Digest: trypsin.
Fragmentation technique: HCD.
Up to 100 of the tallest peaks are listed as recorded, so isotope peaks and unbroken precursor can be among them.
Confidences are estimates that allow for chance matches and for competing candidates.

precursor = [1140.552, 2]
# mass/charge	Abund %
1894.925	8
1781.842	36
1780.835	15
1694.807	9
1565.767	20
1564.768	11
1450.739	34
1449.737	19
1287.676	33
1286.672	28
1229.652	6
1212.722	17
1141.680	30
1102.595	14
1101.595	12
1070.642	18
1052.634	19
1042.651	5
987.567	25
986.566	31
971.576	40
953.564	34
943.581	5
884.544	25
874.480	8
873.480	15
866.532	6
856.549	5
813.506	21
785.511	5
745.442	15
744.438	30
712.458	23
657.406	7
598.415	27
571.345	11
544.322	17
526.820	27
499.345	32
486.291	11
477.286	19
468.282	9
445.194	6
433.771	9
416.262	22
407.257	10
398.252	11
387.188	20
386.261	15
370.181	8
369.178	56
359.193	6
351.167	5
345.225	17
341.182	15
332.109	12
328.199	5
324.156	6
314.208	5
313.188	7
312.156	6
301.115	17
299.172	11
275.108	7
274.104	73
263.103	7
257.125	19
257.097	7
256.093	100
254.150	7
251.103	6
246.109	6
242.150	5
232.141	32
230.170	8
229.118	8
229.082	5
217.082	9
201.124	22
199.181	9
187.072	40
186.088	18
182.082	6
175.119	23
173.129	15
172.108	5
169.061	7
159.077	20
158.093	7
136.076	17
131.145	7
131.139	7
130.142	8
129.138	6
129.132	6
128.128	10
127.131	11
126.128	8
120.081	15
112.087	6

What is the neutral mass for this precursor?
That works out to 2279.089 Da: (m/z − 1.00728) × 2.

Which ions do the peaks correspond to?
175.119: y(1)
232.141: y(2)
345.225: y(3)
416.262: y(4)
544.322: y(5)
657.406: y(6)
744.438: y(7)
873.480: y(8)
986.566: y(9)
1101.595: y(10)
1229.652: y(11)
1286.672: y(12)
1449.737: y(13)
1564.768: y(14)
1780.835: y(16)
187.072: b(2)
274.104: b(3)
387.188: b(4)
158.093: y(1)-17
328.199: y(3)-17
398.252: y(4)-18
169.061: b(2)-18
256.093: b(3)-18
369.178: b(4)-18
159.077: a(2)
246.109: a(3)
359.193: a(4)
173.129: int SL-28
186.088: int GQ
201.124: int SL
217.082: int SE
229.118: int DL
242.150: int IQ
301.115: int GQD
313.188: int IQA
314.208: int SLI
332.109: int SED
445.194: int ISED
112.087: immonium R-17
136.076: immonium Y
126.128: tag reporter
127.131: tag reporter
128.128: tag reporter
129.132: tag reporter
129.138: tag reporter
130.142: tag reporter
131.139: tag reporter
131.145: tag reporter
257.097: b(3)-18 M+1
275.108: b(3) M+1
370.181: b(4)-18 M+1
745.442: y(7) M+1
874.480: y(8) M+1
987.567: y(9) M+1
1102.595: y(10) M+1
1287.676: y(12) M+1
1565.767: y(14) M+1

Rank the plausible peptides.
DASLISEDYGQDLESIQALGR [firm, 99%]

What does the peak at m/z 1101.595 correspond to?
m/z 1101.595 is due to y(10), that is, the last 10 residues (DLESIQALGR), charge 1+.

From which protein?
Karst, isoform E (kst, A8JNJ6), residues 3378 to 3398.